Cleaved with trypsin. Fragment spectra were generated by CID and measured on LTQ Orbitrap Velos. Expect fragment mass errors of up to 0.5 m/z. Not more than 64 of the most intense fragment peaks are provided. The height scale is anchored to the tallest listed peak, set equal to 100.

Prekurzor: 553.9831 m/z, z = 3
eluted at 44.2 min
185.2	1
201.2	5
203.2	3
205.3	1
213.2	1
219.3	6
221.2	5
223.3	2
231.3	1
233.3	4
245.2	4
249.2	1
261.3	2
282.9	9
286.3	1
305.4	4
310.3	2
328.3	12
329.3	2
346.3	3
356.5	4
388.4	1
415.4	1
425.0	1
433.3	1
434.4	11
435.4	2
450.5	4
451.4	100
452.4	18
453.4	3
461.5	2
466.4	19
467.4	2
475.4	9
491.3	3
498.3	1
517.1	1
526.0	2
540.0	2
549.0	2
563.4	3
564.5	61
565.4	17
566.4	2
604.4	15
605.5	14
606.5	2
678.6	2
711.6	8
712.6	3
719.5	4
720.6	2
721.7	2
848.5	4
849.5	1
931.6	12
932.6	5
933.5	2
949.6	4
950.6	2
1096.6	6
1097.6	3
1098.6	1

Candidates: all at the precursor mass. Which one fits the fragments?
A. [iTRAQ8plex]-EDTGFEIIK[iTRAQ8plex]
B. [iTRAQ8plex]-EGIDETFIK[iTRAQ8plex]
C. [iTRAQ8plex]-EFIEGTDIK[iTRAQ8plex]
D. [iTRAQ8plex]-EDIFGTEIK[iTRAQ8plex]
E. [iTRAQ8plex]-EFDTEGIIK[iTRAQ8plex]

B: [iTRAQ8plex]-EGIDETFIK[iTRAQ8plex]. b and y ions matched: 6 for A, 12 for B, 6 for C, 6 for D and 6 for E.

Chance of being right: 0.99
Assigned peaks:
- y2²⁺, 282.9
- y3²⁺, 356.5
- b1, 434.4
- b1 13C, 435.4
- y1, 451.4
- y1 13C, 452.4
- b6-H2O²⁺, 466.4
- b6²⁺, 475.4
- b2, 491.3
- y2, 564.5
- y2 13C, 565.4
- b3, 604.4
- y3, 711.6
- y3 13C, 712.6
- b4, 719.5
- b4 13C, 720.6
- b5, 848.5
- b5 13C, 849.5
- b6-H2O, 931.6
- b6-H2O 13C, 932.6
- b6, 949.6
- b6 13C, 950.6
- b7, 1096.6
- b7 13C, 1097.6